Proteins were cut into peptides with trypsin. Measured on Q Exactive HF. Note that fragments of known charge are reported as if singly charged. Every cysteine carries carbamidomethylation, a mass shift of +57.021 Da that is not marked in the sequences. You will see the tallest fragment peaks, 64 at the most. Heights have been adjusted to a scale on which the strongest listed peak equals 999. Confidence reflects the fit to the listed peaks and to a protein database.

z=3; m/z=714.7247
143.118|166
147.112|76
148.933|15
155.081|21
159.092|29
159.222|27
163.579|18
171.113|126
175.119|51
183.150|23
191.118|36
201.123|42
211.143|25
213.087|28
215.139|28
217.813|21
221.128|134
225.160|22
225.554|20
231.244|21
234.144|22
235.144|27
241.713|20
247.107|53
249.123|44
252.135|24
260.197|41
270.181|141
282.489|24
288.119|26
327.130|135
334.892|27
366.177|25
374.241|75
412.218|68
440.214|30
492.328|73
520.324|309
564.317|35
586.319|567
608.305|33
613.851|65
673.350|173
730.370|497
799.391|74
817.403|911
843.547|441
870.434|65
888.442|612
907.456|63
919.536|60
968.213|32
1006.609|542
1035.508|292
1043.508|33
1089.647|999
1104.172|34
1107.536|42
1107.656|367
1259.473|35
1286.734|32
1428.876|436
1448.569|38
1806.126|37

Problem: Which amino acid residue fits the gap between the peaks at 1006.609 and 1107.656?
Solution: For a gap of 101.047, the match is threonine (T), with residue mass 101.048.

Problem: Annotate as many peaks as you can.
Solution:
mz,ion
147.112,y1 +K
260.197,y2 +I
374.241,y3 +N
586.319,y5 +PD
673.350,y6 +S
730.370,y7 +G
817.403,y8 +S
888.442,y9 +A
1035.508,y10 +F
171.113,b2 +AV
270.181,b3 +V
520.324,b5 +LH
843.547,b8 +PLL
1006.609,b9 +Y
1107.656,b10 +T
799.391,y8-H2O
870.434,y9-H2O
1089.647,b10-H2O
143.118,a2
492.328,a5
183.150,PL-CO internal
211.143,PL internal
213.087,PD internal
221.128,TF-CO internal
249.123,TF internal
327.130,PDN internal
440.214,PDNI internal

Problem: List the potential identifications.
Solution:
#1 AVVLHPLLYTFASGSPDNIK | 0.99

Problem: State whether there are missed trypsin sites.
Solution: It has none.